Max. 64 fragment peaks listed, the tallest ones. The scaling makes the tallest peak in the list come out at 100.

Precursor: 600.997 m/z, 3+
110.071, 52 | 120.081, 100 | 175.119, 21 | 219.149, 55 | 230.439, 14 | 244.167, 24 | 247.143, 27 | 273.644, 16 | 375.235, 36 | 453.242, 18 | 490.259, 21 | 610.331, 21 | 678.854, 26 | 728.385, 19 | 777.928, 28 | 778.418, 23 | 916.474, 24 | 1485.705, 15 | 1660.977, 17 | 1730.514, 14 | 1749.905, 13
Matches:
1. FVVVHFRPTLDDISR - 0.99
Mods: none
Calculated mass: 1799.9683 Da
Matched intensity: 74%
Bond coverage: 8 of 14
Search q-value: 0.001
Source protein: Heme-binding protein (JK351_12795, A0A8T5CGM3)
Position in protein: 70-84
Species: Haloferax volcanii
Neutral mass: 1799.969 Da
Explained peaks:
110.071, 52 immonium H | 120.081, 100 immonium F | 175.119, 21 y1 | 219.149, 55 a2 | 230.439, 14 ? | 244.167, 24 ? | 247.143, 27 b2 | 273.644, 16 ? | 375.235, 36 y3 | 453.242, 18 ? | 490.259, 21 y4 | 610.331, 21 y10++ | 678.854, 26 y11++ | 728.385, 19 y12++ | 777.928, 28 y13++ | 778.418, 23 ? | 916.474, 24 y8 | 1485.705, 15 ? | 1660.977, 17 ? | 1730.514, 14 ? | 1749.905, 13 ?

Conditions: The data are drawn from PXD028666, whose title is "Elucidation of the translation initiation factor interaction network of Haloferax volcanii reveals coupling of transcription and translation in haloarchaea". The sample originates from Haloferax volcanii. Sample conditions: material: cytoplasmic extract, nickel affinity eluate; extract: His6-tag co-affinity isolation, tryptic digest. Digestion enzyme: trypsin. Recorded with HCD fragmentation (instrument: LTQ Orbitrap Velos).